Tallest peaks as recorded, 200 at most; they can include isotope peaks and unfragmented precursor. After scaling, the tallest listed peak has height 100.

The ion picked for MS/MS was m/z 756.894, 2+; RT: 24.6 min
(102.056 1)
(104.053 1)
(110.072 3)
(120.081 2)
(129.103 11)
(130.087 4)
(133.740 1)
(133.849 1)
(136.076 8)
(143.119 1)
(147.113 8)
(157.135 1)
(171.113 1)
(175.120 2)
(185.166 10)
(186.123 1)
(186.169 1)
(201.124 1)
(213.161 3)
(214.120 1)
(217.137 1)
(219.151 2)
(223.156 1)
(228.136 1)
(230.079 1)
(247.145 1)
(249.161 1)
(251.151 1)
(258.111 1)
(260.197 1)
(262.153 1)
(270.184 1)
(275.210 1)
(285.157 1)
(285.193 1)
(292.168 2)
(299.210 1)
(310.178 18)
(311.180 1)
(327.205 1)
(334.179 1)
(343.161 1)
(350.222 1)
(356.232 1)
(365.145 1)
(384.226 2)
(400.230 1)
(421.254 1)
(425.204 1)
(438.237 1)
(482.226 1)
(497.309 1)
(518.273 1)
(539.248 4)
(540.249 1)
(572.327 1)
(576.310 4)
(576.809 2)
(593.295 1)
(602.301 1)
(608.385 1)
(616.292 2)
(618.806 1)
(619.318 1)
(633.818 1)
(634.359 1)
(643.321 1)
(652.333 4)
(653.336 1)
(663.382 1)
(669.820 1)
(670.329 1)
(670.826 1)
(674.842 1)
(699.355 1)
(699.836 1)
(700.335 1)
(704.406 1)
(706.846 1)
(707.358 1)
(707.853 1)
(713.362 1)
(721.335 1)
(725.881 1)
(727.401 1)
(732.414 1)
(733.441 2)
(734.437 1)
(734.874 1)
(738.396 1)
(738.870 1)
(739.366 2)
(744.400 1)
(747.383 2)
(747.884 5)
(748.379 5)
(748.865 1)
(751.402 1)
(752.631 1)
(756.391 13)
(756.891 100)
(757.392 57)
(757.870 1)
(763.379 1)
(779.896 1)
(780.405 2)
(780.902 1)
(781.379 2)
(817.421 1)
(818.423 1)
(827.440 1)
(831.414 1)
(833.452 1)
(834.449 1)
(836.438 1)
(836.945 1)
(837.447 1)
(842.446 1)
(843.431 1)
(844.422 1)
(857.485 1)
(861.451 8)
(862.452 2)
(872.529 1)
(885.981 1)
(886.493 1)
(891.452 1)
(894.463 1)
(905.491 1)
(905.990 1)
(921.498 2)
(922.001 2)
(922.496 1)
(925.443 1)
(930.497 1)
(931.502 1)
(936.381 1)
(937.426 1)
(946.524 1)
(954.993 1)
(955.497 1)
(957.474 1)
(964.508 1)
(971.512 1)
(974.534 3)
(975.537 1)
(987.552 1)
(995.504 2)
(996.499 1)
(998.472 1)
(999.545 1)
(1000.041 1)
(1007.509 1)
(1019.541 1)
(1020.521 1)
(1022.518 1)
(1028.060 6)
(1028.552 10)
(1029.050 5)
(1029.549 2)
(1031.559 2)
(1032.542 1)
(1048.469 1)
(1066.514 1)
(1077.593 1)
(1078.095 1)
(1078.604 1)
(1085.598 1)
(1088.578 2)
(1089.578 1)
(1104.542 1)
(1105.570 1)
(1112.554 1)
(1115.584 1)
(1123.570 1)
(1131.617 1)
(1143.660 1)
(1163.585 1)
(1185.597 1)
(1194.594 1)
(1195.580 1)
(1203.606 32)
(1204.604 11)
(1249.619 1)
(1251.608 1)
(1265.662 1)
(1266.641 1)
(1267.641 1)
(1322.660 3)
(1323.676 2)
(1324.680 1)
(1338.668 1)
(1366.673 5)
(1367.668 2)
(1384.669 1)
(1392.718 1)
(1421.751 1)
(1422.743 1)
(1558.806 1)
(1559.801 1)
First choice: VFDRTLELGGDYK (99%)
Modifications: none
Formula: C68H105N17O22
Monoisotopic mass: 1511.7620 Da
Cleavages seen: 12 of 12
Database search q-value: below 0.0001
Protein: Ornithine cyclodeaminase (MMP1218, Q6LXX7)
Organism: Methanococcus maripaludis
Precursor neutral mass: 1511.773 Da
Fragment annotation: 147.113: y1, 310.178: y2, 425.204: y3, 482.226: y4, 539.248: y5, 652.333: y6, 781.379: y7, 894.463: y8, 995.504: y9, 576.310: y10++, 1266.641: y11, 633.818: y11++, 707.358: y12++, 247.145: b2, 518.273: b4, 619.318: b5, 732.414: b6, 861.451: b7, 974.534: b8, 1031.559: b9, 1088.578: b10, 1203.606: b11, 602.301: b11++, 1366.673: b12, 129.103: y1-H2O, 130.087: y1-NH3, 292.168: y2-H2O, 1249.619: y11-NH3, 843.431: b7-H2O, 844.422: b7-NH3, 1185.597: b11-H2O, 593.295: b11-H2O++, 219.151: a2, 334.179: a3, 833.452: a7, 1338.668: a12, 747.884: p-H2O++, 756.891: p++, 143.119: int LG-CO, 171.113: int LG, 228.136: int LGG, 230.079: int GGD, 343.161: int LGGD, 102.056: immonium E, 120.081: immonium F, 136.076: immonium Y, 311.180: y2 iso1, 540.249: y5 iso1, 576.809: y10++ iso1, 653.336: y6 iso1, 707.853: y12++ iso1, 748.379: p-H2O++ iso1, 757.392: p++ iso1, 834.449: a7 iso1, 862.452: b7 iso1, 975.537: b8 iso1, 996.499: y9 iso1, 1089.578: b10 iso1, 1204.604: b11 iso1, 1267.641: y11 iso1, 1367.668: b12 iso1

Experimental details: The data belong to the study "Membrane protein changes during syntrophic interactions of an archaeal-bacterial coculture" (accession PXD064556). The study covers Nitratidesulfovibrio vulgaris str. Hildenborough and Methanococcus maripaludis S2. Conditions of this sample: material: whole cells; medium: CCMA medium, anaerobic, 37 °C; time: stationary phase. Proteolytic enzyme: trypsin. The fragmentation method was HCD, and the measurements were made on Orbitrap Exploris 480.